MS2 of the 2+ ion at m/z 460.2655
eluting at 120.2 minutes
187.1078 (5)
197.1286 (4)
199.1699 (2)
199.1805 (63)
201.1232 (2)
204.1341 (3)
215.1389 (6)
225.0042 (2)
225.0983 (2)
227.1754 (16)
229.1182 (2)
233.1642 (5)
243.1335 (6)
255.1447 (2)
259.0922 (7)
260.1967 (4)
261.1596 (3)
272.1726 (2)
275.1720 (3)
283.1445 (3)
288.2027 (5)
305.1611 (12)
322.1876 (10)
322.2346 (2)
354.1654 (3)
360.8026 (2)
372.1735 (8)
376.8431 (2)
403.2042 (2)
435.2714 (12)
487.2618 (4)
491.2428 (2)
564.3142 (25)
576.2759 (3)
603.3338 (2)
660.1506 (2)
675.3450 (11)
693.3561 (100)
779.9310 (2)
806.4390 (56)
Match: ILEEIFR (confidence 99%)
Chemical formula: C43H70N10O12
Calculated monoisotopic mass: 918.5175 Da
Share of listed intensity explained: 84%
Bond coverage: 5 of 6
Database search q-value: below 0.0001
Protein: ATP synthase subunit delta (atpH, Q8KGF0)
Location: 61-67
Neutral mass: 918.516 Da
Ion assignments: 322.19 = y2; 435.27 = y3; 564.31 = y4; 693.36 = y5; 806.44 = y6; 227.18 = b2; 305.16 = y2-NH3; 675.35 = y5-H2O; 199.18 = a2; 215.14 = LE-CO internal; 233.16 = IF-CO internal; 243.13 = LE internal; 259.09 = EE internal; 261.16 = IF internal; 354.17 = LEE-H2O internal; 372.17 = LEE internal

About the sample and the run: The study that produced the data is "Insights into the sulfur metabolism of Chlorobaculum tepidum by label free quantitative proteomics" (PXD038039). The origin of the sample is Chlorobaculum tepidum TLS. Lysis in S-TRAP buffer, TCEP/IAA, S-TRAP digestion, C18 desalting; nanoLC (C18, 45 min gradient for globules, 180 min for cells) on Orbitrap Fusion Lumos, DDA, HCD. Recorded for this sample: material: whole cell lysate; time: 40 hours post incubation. Cleavage enzyme: trypsin. The method of fragmentation was HCD.